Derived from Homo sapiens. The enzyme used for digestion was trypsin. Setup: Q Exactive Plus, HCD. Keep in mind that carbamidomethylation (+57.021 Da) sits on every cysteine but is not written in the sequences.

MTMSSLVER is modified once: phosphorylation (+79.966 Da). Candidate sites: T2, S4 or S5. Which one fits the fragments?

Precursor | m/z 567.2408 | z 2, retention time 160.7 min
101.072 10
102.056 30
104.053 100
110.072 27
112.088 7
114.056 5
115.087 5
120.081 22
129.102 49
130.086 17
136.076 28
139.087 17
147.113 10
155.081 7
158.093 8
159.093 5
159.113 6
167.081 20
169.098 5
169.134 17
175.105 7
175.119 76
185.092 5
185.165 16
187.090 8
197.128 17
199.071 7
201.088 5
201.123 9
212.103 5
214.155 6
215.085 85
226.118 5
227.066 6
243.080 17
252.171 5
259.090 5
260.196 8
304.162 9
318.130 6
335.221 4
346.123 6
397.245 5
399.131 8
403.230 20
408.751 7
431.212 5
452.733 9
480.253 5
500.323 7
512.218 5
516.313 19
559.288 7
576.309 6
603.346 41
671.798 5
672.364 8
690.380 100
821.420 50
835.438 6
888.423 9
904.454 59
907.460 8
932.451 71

Placement on T2 fits y6 at 690.380 and y7 at 821.420; placement on S4 does not. Ion evidence (y5 at 603.346, y6 at 690.380 and y7 at 821.420) fits T2, not S5. The modified site is T2, giving MT[+79.9663]MSSLVER.

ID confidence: 99%
Peak labels: y1 175.119; y2 304.162; y3 403.230; y4 516.313; y5 603.346; y6 690.380; y7 821.420; y1-17 158.093; y6-18 672.364; y8-98 904.454; y8-98^2 452.733; b2-98 215.085; b3-98 346.123; int SL 201.123; E immonium 102.056; M immonium 104.053; R-17 immonium 112.088